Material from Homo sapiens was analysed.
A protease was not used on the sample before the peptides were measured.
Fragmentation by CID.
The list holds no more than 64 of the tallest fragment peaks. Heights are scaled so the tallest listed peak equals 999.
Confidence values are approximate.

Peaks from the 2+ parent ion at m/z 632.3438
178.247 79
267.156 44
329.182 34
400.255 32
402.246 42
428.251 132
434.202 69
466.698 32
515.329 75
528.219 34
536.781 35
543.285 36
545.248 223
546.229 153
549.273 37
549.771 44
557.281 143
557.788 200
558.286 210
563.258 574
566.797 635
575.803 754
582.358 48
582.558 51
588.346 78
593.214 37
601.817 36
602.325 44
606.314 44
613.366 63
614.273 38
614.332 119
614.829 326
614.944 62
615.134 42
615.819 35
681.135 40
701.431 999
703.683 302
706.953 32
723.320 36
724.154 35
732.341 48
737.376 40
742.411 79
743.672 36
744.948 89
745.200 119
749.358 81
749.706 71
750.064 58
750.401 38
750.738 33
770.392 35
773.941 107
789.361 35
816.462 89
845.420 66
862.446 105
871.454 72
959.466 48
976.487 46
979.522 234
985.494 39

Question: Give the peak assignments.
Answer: y6 (701.431), b9^2 (566.797), b4 (563.258), y8 (979.522), b4-H2O (545.248), b9-NH3^2 (558.286), b9-H2O^2 (557.788), b4-NH3 (546.229), b7 (862.446), y7 (816.462), b6 (749.358), y4 (515.329), b7-NH3 (845.420), b8-NH3 (959.466), b8 (976.487), b2-H2O (267.156), y3 (402.246)

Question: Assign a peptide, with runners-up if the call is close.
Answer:
- QRYDSVINRL, probability 0.99

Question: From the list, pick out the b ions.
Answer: b4, b6, b7, b8 and b9.

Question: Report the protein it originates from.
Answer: Pre-mRNA cleavage complex 2 protein Pcf11 (PCF11, O94913), residues 1328 to 1337.